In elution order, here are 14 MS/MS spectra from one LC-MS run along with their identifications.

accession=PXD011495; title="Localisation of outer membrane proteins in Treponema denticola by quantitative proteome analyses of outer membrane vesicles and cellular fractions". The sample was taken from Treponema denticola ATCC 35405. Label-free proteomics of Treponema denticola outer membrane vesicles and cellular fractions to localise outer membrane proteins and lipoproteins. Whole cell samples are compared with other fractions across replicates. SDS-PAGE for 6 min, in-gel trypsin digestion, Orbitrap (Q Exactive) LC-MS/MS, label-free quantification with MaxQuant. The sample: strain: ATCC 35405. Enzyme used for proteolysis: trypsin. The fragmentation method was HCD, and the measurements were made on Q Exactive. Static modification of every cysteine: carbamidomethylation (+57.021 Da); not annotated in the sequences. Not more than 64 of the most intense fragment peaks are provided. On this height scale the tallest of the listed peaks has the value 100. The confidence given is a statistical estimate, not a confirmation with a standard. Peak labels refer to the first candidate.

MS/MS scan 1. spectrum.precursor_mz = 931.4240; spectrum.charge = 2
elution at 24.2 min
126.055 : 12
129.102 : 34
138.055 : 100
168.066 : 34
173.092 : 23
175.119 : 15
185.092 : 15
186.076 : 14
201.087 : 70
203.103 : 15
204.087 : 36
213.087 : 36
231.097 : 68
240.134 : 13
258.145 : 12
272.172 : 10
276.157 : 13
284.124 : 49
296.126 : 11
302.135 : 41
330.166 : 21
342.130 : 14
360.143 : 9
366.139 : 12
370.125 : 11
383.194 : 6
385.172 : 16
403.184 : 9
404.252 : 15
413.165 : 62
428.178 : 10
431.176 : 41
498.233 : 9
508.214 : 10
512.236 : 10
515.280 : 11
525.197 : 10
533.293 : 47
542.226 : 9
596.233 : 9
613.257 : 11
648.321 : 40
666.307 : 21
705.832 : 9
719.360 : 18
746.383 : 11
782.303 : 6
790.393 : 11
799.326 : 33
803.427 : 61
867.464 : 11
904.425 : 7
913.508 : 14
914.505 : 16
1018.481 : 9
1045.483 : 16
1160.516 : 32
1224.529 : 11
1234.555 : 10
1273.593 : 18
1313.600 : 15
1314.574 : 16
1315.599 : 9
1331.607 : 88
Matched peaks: y12 (1331.607) | b2 (201.087) | internal-ET (231.097) | b4-H2O (413.165) | b3-H2O (284.124) | y4 (533.293) | b4 (431.176) | b3 (302.135) | y5 (648.321) | internal-ET-H2O (213.087) | y1-H2O (129.102) | a2 (173.092) | y12^2 (666.307) | internal-TEV (330.166) | y6 (719.360) | y12-NH3 (1314.574) | internal-PS (185.092) | y12-H2O (1313.600) | internal-ET-CO (203.103) | y3 (404.252) | internal-ETE-H2O (342.130) | y2 (276.157) | y2-H2O (258.145) | y7 (790.393) | internal-PSENNA (613.257) | y4-H2O (515.280) | y11 (1234.555) | internal-PSEN (428.178) | b5-H2O (512.236) | a4 (403.184) | y9 (1018.481) | internal-ETE (360.143)
Proposed peptide: AETEVPSENNAADEKEK isolated at M+1 (prob. 0.90)
Theoretical neutral mass: 1859.8385 Da

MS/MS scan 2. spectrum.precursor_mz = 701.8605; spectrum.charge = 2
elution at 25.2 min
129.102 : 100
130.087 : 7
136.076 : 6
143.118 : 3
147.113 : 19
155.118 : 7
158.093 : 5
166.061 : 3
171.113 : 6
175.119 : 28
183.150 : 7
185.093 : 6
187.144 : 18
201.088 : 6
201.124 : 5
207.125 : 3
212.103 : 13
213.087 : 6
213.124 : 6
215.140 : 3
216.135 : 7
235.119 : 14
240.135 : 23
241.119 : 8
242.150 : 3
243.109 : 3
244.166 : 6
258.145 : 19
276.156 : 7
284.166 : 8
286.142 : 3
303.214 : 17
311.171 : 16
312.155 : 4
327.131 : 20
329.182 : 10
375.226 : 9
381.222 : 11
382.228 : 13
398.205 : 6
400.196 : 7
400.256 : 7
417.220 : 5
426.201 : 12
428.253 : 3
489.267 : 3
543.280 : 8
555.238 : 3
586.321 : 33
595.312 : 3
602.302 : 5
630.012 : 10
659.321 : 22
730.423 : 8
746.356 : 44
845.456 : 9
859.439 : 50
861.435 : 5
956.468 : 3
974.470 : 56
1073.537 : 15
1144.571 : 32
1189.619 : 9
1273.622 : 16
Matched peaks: y9 (974.470) | y8 (859.439) | y7 (746.356) | y11 (1144.571) | y1 (175.119) | b2-H2O (240.135) | y6 (659.321) | b2 (258.145) | y12 (1273.622) | b3-H2O (311.171) | y10 (1073.537) | b3 (329.182) | b5 (543.280) | b2-NH3 (241.119) | a4 (400.256) | y3-NH3 (400.196) | internal-EA (201.088) | internal-AV (171.113) | y5 (602.302) | y3 (417.220) | internal-LS (201.124) | y1-NH3 (158.093) | b3-NH3 (312.155) | internal-AVD (286.142) | internal-AV-CO (143.118) | internal-QN (243.109) | b4 (428.253) | y9-H2O (956.468)
Proposed peptide: KEAVDLSGGQNQR isolated at M+1 (prob. 0.99)
Theoretical neutral mass: 1400.7008 Da

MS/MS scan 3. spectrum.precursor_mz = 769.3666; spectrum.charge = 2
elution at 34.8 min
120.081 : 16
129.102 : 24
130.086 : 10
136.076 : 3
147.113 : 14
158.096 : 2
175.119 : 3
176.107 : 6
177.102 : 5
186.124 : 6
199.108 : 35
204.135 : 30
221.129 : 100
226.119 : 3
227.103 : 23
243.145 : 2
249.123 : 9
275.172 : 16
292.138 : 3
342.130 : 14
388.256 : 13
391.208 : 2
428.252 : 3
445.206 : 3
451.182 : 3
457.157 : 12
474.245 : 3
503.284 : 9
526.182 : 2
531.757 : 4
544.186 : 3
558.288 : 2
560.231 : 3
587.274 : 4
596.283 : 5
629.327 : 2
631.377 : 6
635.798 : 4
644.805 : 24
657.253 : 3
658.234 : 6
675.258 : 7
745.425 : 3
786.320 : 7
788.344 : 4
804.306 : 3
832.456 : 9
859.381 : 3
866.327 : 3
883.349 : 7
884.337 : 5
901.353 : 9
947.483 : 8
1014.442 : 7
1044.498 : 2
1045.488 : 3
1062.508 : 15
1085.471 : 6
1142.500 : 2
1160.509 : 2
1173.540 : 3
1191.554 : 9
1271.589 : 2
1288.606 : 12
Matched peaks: a2 (221.129) | internal-PE-CO (199.108) | y2 (204.135) | y12^2 (644.805) | y1-H2O (129.102) | internal-PE (227.103) | y3 (275.172) | F immonium (120.081) | y10 (1062.508) | y1 (147.113) | internal-PED (342.130) | y4 (388.256) | internal-PEDD (457.157) | y12 (1288.606) | y1-NH3 (130.086) | y8 (832.456) | y11 (1191.554) | y5 (503.284) | b2 (249.123) | y9 (947.483) | y2-H2O (186.124) | y6 (631.377) | internal-PEDDSN (658.234) | y11^2 (596.283) | y11-H2O^2 (587.274) | y12-H2O^2 (635.798) | y10^2 (531.757) | internal-PEDDS (544.186) | internal-KDLA (428.252) | y7 (745.425) | y10-NH3 (1045.488) | internal-DSNK (445.206) | y11-H2O (1173.540) | y9^2 (474.245) | y12-NH3 (1271.589) | y10-H2O (1044.498) | internal-NK (243.145)
Proposed peptide: TFPEDDSNKDLAGK isolated at M+1 (prob. 0.99)
Theoretical neutral mass: 1535.7104 Da

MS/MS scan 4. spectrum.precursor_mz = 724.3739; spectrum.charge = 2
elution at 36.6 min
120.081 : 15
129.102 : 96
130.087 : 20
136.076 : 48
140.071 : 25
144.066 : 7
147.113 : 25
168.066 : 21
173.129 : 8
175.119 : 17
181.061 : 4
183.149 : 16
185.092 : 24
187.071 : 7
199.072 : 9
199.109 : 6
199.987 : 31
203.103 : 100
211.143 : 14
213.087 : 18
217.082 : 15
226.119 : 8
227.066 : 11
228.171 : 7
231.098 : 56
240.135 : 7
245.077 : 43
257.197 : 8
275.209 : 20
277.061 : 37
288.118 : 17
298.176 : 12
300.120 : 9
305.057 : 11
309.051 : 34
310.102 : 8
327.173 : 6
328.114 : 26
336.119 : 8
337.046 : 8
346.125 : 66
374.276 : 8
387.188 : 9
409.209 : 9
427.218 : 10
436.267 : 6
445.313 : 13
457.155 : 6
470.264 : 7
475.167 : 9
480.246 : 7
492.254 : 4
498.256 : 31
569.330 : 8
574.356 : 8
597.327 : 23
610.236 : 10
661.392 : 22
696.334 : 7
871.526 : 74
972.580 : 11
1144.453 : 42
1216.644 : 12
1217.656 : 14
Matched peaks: a2 (203.103) | y1-H2O (129.102) | y8 (871.526) | b3 (346.125) | b2 (231.098) | internal-PLSEA (498.256) | b3-H2O (328.114) | y1 (147.113) | internal-PLSEAV (597.327) | y6 (661.392) | y2 (275.209) | y1-NH3 (130.087) | b2-H2O (213.087) | internal-SEA (288.118) | y11+i (1217.656) | y4 (445.313) | internal-PLS (298.176) | y11 (1216.644) | y9 (972.580) | internal-PLSE (427.218) | internal-SEAV (387.188) | b4 (475.167) | y5 (574.356) | y2-H2O (257.197) | y3 (374.276) | y8^2 (436.267) | b4-H2O (457.155)
Proposed peptide: TEDETPLSEAVKK isolated at M+1 (prob. 0.99)
Theoretical neutral mass: 1445.7250 Da

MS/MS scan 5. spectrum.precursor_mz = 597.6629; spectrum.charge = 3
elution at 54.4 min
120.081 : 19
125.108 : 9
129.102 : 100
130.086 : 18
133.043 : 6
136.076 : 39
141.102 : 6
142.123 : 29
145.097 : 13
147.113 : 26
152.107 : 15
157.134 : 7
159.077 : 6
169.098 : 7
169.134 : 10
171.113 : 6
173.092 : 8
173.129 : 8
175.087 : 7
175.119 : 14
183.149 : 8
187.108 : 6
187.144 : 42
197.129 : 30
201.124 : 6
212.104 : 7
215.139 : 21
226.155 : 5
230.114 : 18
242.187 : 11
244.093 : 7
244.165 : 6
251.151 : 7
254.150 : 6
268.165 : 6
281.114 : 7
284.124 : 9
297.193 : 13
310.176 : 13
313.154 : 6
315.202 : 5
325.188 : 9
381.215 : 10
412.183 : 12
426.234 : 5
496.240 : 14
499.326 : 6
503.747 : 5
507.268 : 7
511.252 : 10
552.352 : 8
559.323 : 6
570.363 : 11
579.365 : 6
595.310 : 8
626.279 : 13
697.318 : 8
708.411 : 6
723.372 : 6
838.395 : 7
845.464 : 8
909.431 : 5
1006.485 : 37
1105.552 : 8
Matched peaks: y1-H2O (129.102) | a2 (187.144) | Y immonium (136.076) | y9 (1006.485) | b2-H2O (197.129) | y1 (147.113) | b2 (215.139) | y1-NH3 (130.086) | internal-TAG (230.114) | y4 (496.240) | internal-PADQVD (626.279) | y2 (310.176) | internal-PADQ (412.183) | y3 (381.215) | internal-PADQV (511.252) | internal-PAD (284.124) | b4-H2O (325.188) | y10 (1105.552) | y5 (595.310) | internal-TAG-H2O (212.104) | y7 (838.395) | y6 (723.372) | b3-H2O (268.165) | y9^2 (503.747) | b5-H2O (426.234) | y8 (909.431)
Proposed peptide: LTAGTIKVPADQVDAYK isolated at M+1 (prob. 0.99)
Theoretical neutral mass: 1788.9622 Da

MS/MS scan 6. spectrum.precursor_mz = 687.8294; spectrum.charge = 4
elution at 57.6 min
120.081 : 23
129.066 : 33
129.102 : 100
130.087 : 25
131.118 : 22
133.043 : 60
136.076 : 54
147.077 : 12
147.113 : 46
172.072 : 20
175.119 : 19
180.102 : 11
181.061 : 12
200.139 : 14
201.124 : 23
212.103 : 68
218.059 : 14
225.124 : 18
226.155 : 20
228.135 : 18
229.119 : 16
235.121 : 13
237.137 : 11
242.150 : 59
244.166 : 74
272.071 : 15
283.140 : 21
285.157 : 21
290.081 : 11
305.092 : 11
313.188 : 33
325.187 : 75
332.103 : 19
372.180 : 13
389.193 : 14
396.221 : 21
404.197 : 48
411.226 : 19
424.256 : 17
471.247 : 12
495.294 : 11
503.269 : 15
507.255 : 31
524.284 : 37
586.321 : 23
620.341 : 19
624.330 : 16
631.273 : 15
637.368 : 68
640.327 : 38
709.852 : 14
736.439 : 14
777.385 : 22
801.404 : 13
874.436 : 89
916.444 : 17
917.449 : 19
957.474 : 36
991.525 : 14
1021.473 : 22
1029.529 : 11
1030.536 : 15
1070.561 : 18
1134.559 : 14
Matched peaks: y1-H2O (129.102) | y7 (874.436) | internal-PNL (325.187) | y2 (244.166) | b6 (637.368) | internal-PN (212.103) | C(cam) immonium (133.043) | b2 (242.150) | y3 (404.197) | y1 (147.113) | y5 (640.327) | b5 (524.284) | y8-CH4SO (957.474) | b3 (313.188) | b5-NH3 (507.255) | y1-NH3 (130.087) | internal-VE-CO (201.124) | y6 (777.385) | y8 (1021.473) | internal-APN (283.140) | internal-GNL (285.157) | y2-H2O (226.155) | internal-GN (172.072) | internal-CGN (332.103) | b6-NH3 (620.341) | b2-NH3 (225.124) | y9-CH4SO (1070.561) | internal-NL (228.135) | internal-PNLV (424.256) | internal-VE (229.119) | y10^2 (624.330) | internal-EC-H2O (272.071) | y4 (503.269) | internal-NL-CO (200.139) | y9 (1134.559) | b7 (736.439) | internal-GC (218.059) | y6^2 (389.193) | y12^2 (709.852) | internal-PHH (372.180) | internal-PH (235.121) | internal-PHHV (471.247) | internal-EC (290.081) | internal-HV (237.137) | internal-CSG (305.092)
Proposed peptide: LQAPNLVECSGCGNLIM[+15.9949]PHHVCPK isolated at M+1 (prob. 0.99)
Theoretical neutral mass: 2746.2812 Da

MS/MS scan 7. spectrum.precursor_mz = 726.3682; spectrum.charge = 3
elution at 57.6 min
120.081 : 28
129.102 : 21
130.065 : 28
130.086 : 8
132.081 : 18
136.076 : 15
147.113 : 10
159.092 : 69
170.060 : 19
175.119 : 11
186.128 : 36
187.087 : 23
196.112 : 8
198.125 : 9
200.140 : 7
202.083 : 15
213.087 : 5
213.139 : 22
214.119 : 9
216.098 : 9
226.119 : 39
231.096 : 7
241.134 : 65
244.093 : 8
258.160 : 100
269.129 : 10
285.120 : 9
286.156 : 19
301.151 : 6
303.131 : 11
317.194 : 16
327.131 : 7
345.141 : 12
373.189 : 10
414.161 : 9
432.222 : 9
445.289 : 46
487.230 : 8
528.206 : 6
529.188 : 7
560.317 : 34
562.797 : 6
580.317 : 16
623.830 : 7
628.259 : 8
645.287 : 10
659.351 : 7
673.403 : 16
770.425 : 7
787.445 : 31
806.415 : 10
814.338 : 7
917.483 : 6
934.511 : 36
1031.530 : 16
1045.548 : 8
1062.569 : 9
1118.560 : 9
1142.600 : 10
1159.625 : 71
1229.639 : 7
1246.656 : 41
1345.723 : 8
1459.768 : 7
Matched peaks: a2 (258.160) | y10 (1159.625) | W immonium (159.092) | y4 (445.289) | y11 (1246.656) | internal-PQ (226.119) | y8 (934.511) | y5 (560.317) | y7 (787.445) | F immonium (120.081) | y1-H2O (129.102) | b2 (286.156) | y6 (673.403) | y10^2 (580.317) | internal-SN (202.083) | internal-NTE (345.141) | internal-SNT (303.131) | b3 (373.189) | y1 (147.113) | y10-NH3 (1142.600) | y9 (1062.569) | internal-NT (216.098) | internal-SNT-H2O (285.120) | internal-PQ-CO (198.125) | internal-NV (214.119) | internal-EN (244.093) | y9-NH3 (1045.548) | y1-NH3 (130.086) | b4 (487.230) | y12 (1345.723) | b7-NH3 (814.338) | internal-NTE-H2O (327.131) | internal-TE (231.096) | y11-NH3 (1229.639) | y11^2 (623.830) | y13 (1459.768) | y8-NH3 (917.483) | internal-VSN (301.151) | internal-TE-H2O (213.087)
Proposed peptide: WVSNTENVSPQFNIDAARK isolated at M+1 (prob. 0.99)
Theoretical neutral mass: 2175.0709 Da

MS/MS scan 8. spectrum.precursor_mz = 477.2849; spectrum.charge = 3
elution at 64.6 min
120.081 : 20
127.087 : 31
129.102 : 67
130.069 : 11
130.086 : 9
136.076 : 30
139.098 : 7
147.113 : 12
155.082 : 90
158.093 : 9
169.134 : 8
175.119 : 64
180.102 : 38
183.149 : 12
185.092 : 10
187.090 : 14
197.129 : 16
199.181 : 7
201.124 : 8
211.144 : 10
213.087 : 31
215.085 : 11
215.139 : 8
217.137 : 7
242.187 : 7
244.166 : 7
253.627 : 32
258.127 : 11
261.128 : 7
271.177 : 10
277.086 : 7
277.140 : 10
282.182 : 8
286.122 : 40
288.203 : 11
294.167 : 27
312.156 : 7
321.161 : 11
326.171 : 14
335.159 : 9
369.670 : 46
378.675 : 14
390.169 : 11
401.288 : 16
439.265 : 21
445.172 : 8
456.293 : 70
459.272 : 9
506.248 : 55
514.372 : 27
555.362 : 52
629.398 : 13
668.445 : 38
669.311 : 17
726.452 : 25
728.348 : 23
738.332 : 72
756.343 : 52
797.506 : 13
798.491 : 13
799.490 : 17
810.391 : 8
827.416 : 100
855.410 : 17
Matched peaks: y1 (175.119) | y4 (514.372) | y6 (726.452) | b2-CH4SO (197.129) | y3 (401.288) | b3-CH4SO (326.171) | y5 (629.398) | y2 (288.203) | b3 (390.169) | y2-NH3 (271.177) | y1-NH3 (158.093) | b2 (261.128)
Proposed peptide: LM[+15.9949]ELKAPDIIIR isolated at M+2 (prob. 0.90)
Theoretical neutral mass: 1426.8218 Da

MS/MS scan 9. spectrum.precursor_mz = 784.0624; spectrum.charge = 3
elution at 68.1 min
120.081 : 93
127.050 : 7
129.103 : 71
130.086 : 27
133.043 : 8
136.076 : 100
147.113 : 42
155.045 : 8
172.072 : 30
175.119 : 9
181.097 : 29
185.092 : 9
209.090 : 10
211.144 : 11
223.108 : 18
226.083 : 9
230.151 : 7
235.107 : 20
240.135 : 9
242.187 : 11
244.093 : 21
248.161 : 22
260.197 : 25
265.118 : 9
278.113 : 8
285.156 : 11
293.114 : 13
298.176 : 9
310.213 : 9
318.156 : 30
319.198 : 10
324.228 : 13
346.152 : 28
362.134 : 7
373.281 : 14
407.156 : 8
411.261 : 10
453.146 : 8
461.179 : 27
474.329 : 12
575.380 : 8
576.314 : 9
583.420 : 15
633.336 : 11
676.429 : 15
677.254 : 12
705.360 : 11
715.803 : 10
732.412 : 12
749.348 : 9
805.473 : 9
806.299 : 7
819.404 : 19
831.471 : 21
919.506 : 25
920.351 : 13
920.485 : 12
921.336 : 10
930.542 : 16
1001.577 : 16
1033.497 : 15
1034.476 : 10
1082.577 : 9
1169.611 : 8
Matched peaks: Y immonium (136.076) | F immonium (120.081) | y1-H2O (129.103) | y1 (147.113) | b2 (172.072) | y1-NH3 (130.086) | y8 (919.506) | y2 (260.197) | internal-EN (244.093) | internal-FS (235.107) | b7 (819.404) | b9 (1033.497) | y6 (676.429) | y3 (373.281) | internal-YE (293.114) | y4 (474.329) | b3 (285.156) | y2-H2O (242.187) | b6 (705.360) | y9 (1082.577) | internal-EN-H2O (226.083) | b5 (576.314) | internal-YE-CO (265.118) | y7 (805.473) | internal-YEN (407.156) | y10 (1169.611) | internal-YN (278.113) | y5 (575.380) | b2-NH3 (155.045)
Proposed peptide: GNIKYENVDFSYNETTTILK isolated at M+1 (prob. 0.99)
Theoretical neutral mass: 2348.1536 Da

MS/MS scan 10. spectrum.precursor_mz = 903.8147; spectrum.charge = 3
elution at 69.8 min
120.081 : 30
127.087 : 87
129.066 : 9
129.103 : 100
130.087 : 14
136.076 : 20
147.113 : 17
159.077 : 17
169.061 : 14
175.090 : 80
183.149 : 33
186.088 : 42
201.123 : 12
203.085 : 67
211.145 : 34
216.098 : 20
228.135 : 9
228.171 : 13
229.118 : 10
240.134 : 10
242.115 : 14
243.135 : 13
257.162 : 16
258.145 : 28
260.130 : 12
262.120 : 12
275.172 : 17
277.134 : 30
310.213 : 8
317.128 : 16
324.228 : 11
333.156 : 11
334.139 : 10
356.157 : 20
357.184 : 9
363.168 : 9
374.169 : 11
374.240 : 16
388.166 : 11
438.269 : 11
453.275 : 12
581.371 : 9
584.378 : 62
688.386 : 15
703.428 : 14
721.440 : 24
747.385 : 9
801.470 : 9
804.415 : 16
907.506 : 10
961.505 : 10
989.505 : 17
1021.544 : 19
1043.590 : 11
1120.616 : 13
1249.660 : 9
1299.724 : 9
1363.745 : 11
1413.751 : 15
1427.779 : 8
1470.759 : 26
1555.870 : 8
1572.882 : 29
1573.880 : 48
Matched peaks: y1-H2O (129.103) | a2 (175.090) | b2 (203.085) | y5 (584.378) | y14+i (1573.880) | F immonium (120.081) | y14 (1572.882) | y2-NH3 (258.145) | y6 (721.440) | y9 (1021.544) | y1 (147.113) | y2 (275.172) | internal-MGQ (317.128) | y2-H2O (257.162) | y3 (374.240) | y1-NH3 (130.087) | y10 (1120.616) | internal-PILE (453.275) | internal-PLVQ (438.269) | internal-NTSA (374.169) | internal-PIL (324.228) | internal-GQF (333.156) | b4 (388.166) | y8 (907.506) | y11 (1249.660) | internal-FNT (363.168) | internal-PLV (310.213)
Proposed peptide: AMGQFNTSAVKPILEVNADHPLVQK isolated at M+2 (prob. 0.95)
Theoretical neutral mass: 2706.4163 Da

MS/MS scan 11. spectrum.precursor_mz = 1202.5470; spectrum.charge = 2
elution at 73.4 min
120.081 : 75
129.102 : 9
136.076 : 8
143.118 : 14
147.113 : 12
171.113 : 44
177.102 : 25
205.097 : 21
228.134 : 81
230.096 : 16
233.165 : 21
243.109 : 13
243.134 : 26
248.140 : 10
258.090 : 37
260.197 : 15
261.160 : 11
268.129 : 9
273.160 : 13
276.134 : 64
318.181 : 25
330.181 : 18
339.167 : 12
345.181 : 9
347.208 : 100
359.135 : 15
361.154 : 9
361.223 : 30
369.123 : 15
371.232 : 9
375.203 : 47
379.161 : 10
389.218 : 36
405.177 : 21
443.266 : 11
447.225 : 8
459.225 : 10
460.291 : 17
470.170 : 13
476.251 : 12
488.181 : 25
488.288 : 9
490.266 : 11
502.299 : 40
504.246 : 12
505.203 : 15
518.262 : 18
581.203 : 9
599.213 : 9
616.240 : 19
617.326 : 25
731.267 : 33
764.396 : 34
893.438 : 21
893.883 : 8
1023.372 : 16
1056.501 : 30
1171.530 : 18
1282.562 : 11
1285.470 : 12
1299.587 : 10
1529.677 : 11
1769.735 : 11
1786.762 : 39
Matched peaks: a4 (347.208) | b3 (228.134) | F immonium (120.081) | internal-AGF (276.134) | b4 (375.203) | b2 (171.113) | y4 (502.299) | b15 (1786.762) | internal-PC (258.090) | internal-AGFI (389.218) | y6 (764.396) | internal-PCTEQD (731.267) | y8 (1056.501) | internal-IE (243.134) | internal-GF-CO (177.102) | internal-GFI (318.181) | b6 (617.326) | internal-EPCT (488.181) | y7 (893.438) | internal-GF (205.097) | internal-FI-CO (233.165) | internal-PCTEQ (616.240) | y9 (1171.530) | a5 (460.291) | internal-PC-CO (230.096) | internal-FDNQ (505.203) | y2 (260.197) | a2 (143.118) | internal-NQ (243.109) | y1 (147.113) | internal-FI (261.160) | y12 (1529.677) | b15-NH3 (1769.735) | y10-NH3 (1282.562) | y10 (1299.587) | b5 (488.288) | y3-NH3 (371.232) | y1-H2O (129.102) | Y immonium (136.076) | internal-GFIE (447.225) | y14^2 (893.883)
Proposed peptide: VAGFIEPCTEQDYEFDNQIK isolated at M+1 (prob. 0.99)
Theoretical neutral mass: 2402.0736 Da

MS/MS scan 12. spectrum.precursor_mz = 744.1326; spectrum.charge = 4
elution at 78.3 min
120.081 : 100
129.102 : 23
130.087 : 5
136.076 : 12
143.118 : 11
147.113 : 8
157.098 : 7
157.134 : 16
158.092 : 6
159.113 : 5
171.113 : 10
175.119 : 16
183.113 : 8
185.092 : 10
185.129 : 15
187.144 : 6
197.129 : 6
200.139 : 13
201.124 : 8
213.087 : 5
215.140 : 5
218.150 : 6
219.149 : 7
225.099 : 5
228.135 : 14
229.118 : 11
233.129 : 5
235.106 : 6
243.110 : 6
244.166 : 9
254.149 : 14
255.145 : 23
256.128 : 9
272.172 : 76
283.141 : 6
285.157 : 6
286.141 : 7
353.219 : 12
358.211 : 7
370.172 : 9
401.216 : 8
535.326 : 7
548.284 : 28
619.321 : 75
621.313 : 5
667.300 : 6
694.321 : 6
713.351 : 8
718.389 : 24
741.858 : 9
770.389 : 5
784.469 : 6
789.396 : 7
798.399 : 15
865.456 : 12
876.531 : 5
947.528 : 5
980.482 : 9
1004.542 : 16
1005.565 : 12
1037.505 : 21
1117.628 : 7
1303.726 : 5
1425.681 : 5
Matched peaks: F immonium (120.081) | y2 (272.172) | y5 (619.321) | y4 (548.284) | y6 (718.389) | y2-NH3 (255.145) | y9 (1037.505) | y1 (175.119) | internal-LA-CO (157.134) | internal-LA (185.129) | b15^2 (798.399) | internal-IN (228.135) | internal-IN-CO (200.139) | y7 (865.456) | internal-LG-CO (143.118) | b2 (229.118) | internal-LG (171.113) | y8 (980.482) | a2 (201.124) | y3 (401.216) | b13^2 (713.351) | internal-IGD (286.141) | b15-H2O^2 (789.396) | internal-GIN (285.157) | internal-TL-CO (187.144) | y1-NH3 (158.092) | internal-TL-H2O (197.129) | b6 (667.300) | internal-TL (215.140) | internal-HS (225.099) | b13 (1425.681)
Proposed peptide: LDAETHSKEETLALGINIGDFVAFEPR isolated at M+1 (prob. 0.98)
Theoretical neutral mass: 2971.4927 Da

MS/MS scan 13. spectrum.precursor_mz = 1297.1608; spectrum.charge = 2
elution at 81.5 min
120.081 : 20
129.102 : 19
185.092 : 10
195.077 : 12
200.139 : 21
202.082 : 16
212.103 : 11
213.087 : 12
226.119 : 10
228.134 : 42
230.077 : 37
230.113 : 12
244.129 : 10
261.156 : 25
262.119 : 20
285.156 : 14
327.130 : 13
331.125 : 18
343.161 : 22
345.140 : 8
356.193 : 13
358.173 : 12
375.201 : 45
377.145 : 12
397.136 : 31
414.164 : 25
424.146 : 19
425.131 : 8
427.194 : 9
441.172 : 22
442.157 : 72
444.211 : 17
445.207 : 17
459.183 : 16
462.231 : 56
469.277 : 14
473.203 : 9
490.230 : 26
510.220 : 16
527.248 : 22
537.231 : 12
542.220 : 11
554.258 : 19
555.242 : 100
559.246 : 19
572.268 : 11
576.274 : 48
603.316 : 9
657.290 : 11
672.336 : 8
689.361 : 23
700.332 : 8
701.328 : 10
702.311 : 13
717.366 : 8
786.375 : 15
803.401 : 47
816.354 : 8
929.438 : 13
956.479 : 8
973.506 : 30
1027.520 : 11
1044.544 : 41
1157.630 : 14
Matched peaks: b5-NH3 (555.242) | b4-NH3 (442.157) | y4 (462.231) | y5 (576.274) | y7 (803.401) | y3 (375.201) | internal-NL (228.134) | y10 (1044.544) | internal-DN (230.077) | y9 (973.506) | internal-DNLF (490.230) | y2 (261.156) | y6 (689.361) | b4-H2O (441.172) | internal-DNL (343.161) | internal-NL-CO (200.139) | F immonium (120.081) | internal-FN (262.119) | y1-H2O (129.102) | y5-NH3 (559.246) | b5-H2O (554.258) | internal-TDN (331.125) | internal-TDNL (444.211) | y4-NH3 (445.207) | internal-NS (202.082) | b4 (459.183) | y7-NH3 (786.375) | internal-GIN (285.156) | y11 (1157.630) | internal-AGIN (356.193) | b8-NH3 (929.438) | b3-H2O (327.130) | b6-NH3 (702.311) | y3-NH3 (358.173) | b2 (230.113) | b2-NH3 (213.087) | internal-DFN (377.145) | y10-NH3 (1027.520) | b5 (572.268) | b2-H2O (212.103) | y2-NH3 (244.129) | b6-H2O (701.328) | b3 (345.140) | y6-NH3 (672.336) | y9-NH3 (956.479) | b7-NH3 (816.354)
Proposed peptide: QTDNLFNLDFNLIAGINLNSNNK isolated at M+1 (prob. 0.98)
Theoretical neutral mass: 2591.2980 Da

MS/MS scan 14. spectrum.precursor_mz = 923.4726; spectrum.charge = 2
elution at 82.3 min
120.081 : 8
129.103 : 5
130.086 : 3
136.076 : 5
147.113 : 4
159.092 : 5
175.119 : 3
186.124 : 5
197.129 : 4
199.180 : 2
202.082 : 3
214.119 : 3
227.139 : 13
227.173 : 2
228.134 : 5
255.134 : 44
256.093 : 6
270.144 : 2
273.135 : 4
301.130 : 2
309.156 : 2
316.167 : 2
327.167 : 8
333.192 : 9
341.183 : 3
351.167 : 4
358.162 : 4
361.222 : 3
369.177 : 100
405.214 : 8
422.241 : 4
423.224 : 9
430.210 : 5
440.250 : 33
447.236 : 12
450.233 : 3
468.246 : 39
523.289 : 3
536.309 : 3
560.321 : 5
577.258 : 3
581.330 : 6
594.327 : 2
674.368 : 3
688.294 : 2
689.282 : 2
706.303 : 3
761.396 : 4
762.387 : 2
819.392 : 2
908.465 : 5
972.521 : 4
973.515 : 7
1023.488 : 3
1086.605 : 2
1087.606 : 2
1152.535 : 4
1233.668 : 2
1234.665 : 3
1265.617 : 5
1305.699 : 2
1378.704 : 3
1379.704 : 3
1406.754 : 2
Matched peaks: b3 (369.177) | b2 (255.134) | b4 (468.246) | a4 (440.250) | a2 (227.139) | y3 (447.236) | y2 (333.192) | F immonium (120.081) | b5 (581.330) | y4 (560.321) | y10 (1265.617) | internal-NV-CO (186.124) | y3-NH3 (430.210) | W immonium (159.092) | y1-H2O (129.103) | y7 (908.465) | internal-NL (228.134) | y1 (147.113) | y6 (761.396) | y9 (1152.535) | internal-NW-CO (273.135) | b3-H2O (351.167) | internal-IED (358.162) | internal-NV (214.119) | y5 (674.368) | b4-H2O (450.233) | y11+i (1379.704) | y1-NH3 (130.086) | a3 (341.183) | y11 (1378.704) | y8 (1023.488) | internal-SN (202.082) | internal-II-CO (199.180) | internal-II (227.173) | internal-NW (301.130) | y2-NH3 (316.167)
Proposed peptide: [+26.0157]-LDNVIIEDFSNLNWK (prob. 0.90)
Theoretical neutral mass: 1844.9309 Da
Mass error: -0.1 ppm